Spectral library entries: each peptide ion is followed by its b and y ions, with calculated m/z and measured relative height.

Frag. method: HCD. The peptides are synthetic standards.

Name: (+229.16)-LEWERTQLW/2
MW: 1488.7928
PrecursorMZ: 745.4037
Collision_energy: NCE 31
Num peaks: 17
205.097 34 y1
318.181 24 y2
343.254 54 b1
472.297 66 b2
522.787 18 b6++
586.817 81 b7++
643.359 100 b8++
658.376 39 b3
703.389 44 y5
787.419 65 b4
832.431 24 y6
943.520 7 b5
1018.510 76 y7
1044.568 6 b6
1147.553 90 y8
1172.626 14 b7
1285.710 11 b8

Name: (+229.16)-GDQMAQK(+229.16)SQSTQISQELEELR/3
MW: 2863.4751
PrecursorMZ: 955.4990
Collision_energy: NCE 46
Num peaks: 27
175.119 74 y1
287.192 14 b1
288.203 65 y2
402.219 100 b2
417.246 19 y3
530.277 52 b3
546.288 5 y4
609.339 11 b7++
652.855 5 b8++
659.372 14 y5
661.318 27 b4
716.885 8 b9++
732.355 20 b5
760.401 6 b10++
788.415 6 y6
810.924 4 b11++
860.413 14 b6
874.954 7 b12++
916.473 3 y7
931.496 2 b13++
1003.505 7 y8
1102.590 1 y17++
1103.562 1 b16++
1116.589 3 y9
1244.648 2 y10
1345.696 2 y11
1432.728 1 y12

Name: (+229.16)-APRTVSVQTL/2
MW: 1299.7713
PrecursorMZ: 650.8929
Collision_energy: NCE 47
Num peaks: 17
132.102 45 y1
233.150 30 y2
301.207 100 b1
361.208 2 y3
377.742 7 b5++
398.260 8 b2
421.258 45 b6++
452.267 1 y8++
470.793 11 b7++
534.822 15 b8++
554.361 5 b3
655.409 4 b4
754.477 5 b5
841.509 12 b6
940.578 7 b7
1000.579 5 y9
1068.636 2 b8

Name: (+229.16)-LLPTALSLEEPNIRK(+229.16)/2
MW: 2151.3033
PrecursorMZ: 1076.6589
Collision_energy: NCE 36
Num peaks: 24
343.254 100 b1
376.276 27 y1
456.338 86 b2
532.377 2 y2
654.439 7 b4
725.476 10 b5
838.560 6 b6
848.993 17 y13++
856.557 37 y5
889.025 3 b14++
905.535 10 y14++
925.592 6 b7
985.599 15 y6
1038.676 4 b8
1114.642 10 y7
1167.719 7 b9
1227.726 6 y8
1296.761 9 b10
1314.758 14 y9
1427.842 9 y10
1498.879 3 y11
1599.927 3 y12
1696.979 52 y13
1810.064 7 y14

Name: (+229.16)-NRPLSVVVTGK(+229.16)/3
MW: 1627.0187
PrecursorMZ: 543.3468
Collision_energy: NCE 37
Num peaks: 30
250.661 6 b2++
267.676 4 y3++
317.210 1 y4++
344.213 2 b1
355.729 3 b4++
376.276 15 y1
399.245 16 b5++
433.297 50 y2
448.779 34 b6++
498.314 59 b7++
500.314 6 b2
516.337 2 y8++
534.345 100 y3
547.848 31 b8++
597.367 2 b3
598.372 10 b9++
626.882 3 b10++
633.413 52 y4
642.914 2 y10++
710.451 1 b4
732.482 20 y5
797.483 4 b5
831.550 4 y6
896.552 14 b6
918.582 4 y7
995.620 16 b7
1094.688 6 b8
1128.719 5 y9
1195.736 2 b9
1252.757 1 b10

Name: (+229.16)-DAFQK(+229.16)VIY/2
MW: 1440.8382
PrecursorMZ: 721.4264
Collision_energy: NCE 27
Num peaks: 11
345.197 14 b1
416.234 6 b2
524.813 18 b5++
563.303 4 b3
574.347 52 b6++
630.889 100 b7++
691.361 4 b4
751.492 4 y4
879.550 3 y5
1026.619 2 y6
1097.656 5 y7

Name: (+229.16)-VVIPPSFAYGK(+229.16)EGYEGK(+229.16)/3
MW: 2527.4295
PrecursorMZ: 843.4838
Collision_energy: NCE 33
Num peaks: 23
329.239 33 b1
376.276 6 y1
428.307 62 b2
433.297 13 y2
541.391 84 b3
562.340 4 y3
634.866 3 y7++
663.377 21 y8++
725.403 2 y4
744.909 7 y9++
780.427 6 y10++
782.425 10 y5
809.492 4 b11++
853.961 2 y11++
874.013 6 b12++
897.477 3 y12++
911.467 5 y6
946.004 10 y13++
994.530 100 y14++
1048.577 4 b15++
1051.072 14 y15++
1100.606 6 y16++
1325.747 3 y8

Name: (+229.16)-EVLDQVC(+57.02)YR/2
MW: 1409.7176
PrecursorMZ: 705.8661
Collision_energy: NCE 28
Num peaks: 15
175.119 19 y1
338.182 3 y2
359.213 26 b1
458.281 17 b2
498.213 5 y3
571.365 12 b3
597.281 3 y4
686.392 100 b4
725.340 96 y5
814.451 17 b5
840.367 9 y6
913.519 21 b6
953.451 14 y7
1052.519 20 y8
1073.550 10 b7

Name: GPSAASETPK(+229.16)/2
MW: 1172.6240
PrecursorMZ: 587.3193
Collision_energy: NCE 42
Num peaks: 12
155.081 18 b2
242.114 20 b3
313.151 6 b4
376.276 28 y1
384.188 2 b5
473.328 100 y2
574.376 20 y3
703.419 9 y4
790.451 21 y5
861.488 11 y6
932.525 2 y7
1019.557 4 y8

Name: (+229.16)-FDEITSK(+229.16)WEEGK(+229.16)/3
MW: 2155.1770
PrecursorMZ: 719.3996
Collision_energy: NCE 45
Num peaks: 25
376.276 19 y1
377.239 23 b1
433.297 51 y2
492.266 100 b2
562.340 32 y3
617.863 3 y6++
621.308 93 b3
640.369 8 b7++
661.379 4 y7++
691.382 28 y4
711.903 4 y8++
733.408 4 b8++
734.392 31 b4
768.445 2 y9++
797.930 2 b9++
832.967 2 y10++
835.440 19 b5
862.451 3 b10++
877.462 32 y5
890.480 2 y11++
890.962 1 b11++
922.472 13 b6
1234.720 2 y6
1321.752 1 y7
1422.799 2 y8

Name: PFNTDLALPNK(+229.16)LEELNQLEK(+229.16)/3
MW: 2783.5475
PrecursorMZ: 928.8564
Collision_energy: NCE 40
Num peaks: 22
245.128 79 b2
359.171 56 b3
376.276 100 y1
460.219 17 b4
505.318 59 y2
575.246 46 b5
618.402 47 y3
688.330 8 b6
746.461 20 y4
759.367 5 b7
851.511 7 y10++
860.504 29 y5
872.451 4 b8
908.533 6 y11++
957.059 32 y12++
973.588 20 y6
1013.601 9 y13++
1102.631 14 y7
1105.662 3 y15++
1140.625 3 b18++
1231.673 14 y8
1344.757 10 y9

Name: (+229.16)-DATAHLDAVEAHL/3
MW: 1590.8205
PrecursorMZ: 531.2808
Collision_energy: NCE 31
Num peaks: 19
132.102 4 y1
269.161 37 y2
340.198 18 y3
345.197 3 b1
363.193 100 b5++
419.735 19 b6++
469.241 9 y4
477.248 63 b7++
512.767 68 b8++
517.282 13 b3
562.301 25 b9++
568.309 6 y5
588.319 91 b4
626.822 66 b10++
639.346 13 y6
662.341 55 b11++
725.378 14 b5
754.373 37 y7
867.457 17 y8